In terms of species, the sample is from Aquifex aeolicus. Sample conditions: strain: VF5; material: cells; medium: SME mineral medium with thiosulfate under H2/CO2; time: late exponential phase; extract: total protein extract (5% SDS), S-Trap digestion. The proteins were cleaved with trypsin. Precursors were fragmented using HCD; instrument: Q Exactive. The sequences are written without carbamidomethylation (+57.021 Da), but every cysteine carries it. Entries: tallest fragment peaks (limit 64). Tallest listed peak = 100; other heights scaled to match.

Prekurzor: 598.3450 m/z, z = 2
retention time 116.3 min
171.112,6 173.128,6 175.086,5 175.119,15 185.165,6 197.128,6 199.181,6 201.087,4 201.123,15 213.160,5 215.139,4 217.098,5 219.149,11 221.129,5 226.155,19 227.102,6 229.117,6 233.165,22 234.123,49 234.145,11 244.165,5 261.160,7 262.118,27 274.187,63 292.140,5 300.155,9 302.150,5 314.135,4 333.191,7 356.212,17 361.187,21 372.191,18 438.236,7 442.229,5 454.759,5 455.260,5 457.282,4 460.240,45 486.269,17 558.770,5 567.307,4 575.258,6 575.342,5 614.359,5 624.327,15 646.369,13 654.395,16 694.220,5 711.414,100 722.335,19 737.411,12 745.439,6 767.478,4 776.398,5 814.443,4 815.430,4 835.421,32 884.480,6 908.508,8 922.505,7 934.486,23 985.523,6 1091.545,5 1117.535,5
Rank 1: (pyro)-QIFIPKPDVR
How sure: very strong
Also possible: none
Modified residues: cyclisation to pyroglutamate on the N-terminus; Calculated monoisotopic mass: 1194.6761 Da; Precursor error: -0.5 ppm; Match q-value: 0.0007; Residues the ladder does not order: Q1-F3, P7-D8
Peaks accounted for: 711.414: y(6), 274.187: y(2), 372.191: b(3), 356.212: y(6)(2+), 486.269: y(4), 175.119: y(1), 438.236: internal-PKPD, 922.505: b(8), 197.128: a(2), 614.359: y(5)